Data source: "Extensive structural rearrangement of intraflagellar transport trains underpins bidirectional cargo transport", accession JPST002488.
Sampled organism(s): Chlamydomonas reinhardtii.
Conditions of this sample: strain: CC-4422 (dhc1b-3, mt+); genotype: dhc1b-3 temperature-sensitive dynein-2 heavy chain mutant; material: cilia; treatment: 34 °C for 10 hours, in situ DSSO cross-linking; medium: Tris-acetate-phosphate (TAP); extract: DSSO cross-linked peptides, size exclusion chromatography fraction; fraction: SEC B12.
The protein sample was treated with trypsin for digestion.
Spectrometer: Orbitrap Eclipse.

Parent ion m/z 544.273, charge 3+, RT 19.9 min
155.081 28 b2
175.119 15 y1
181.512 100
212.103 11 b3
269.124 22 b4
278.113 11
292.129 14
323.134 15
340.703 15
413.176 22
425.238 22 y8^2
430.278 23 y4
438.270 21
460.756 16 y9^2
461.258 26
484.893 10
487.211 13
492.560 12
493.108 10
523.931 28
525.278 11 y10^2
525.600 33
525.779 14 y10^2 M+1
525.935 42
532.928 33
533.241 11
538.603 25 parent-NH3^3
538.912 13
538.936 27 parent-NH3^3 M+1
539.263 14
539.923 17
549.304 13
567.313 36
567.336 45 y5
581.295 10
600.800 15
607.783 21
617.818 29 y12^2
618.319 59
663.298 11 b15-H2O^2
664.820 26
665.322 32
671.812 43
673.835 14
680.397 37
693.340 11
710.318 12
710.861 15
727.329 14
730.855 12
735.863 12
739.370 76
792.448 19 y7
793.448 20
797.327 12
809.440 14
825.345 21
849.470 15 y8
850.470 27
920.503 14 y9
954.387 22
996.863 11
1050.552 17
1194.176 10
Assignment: GPGGQGQEAGPQHAALR, very strong, 99%
Formula: C67H107N25O23; Monoisotopic mass: 1629.7972 Da; Explained intensity: 25%; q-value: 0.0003; Protein match: Uncharacterized protein (CHLRE_04g215250v5, A0A2K3DTS5); Residues: 865-881; Neutral mass: 1629.797 Da; Order not shown by the fragments: G1-P2, G6-Q7, P11-Q12, A14-L16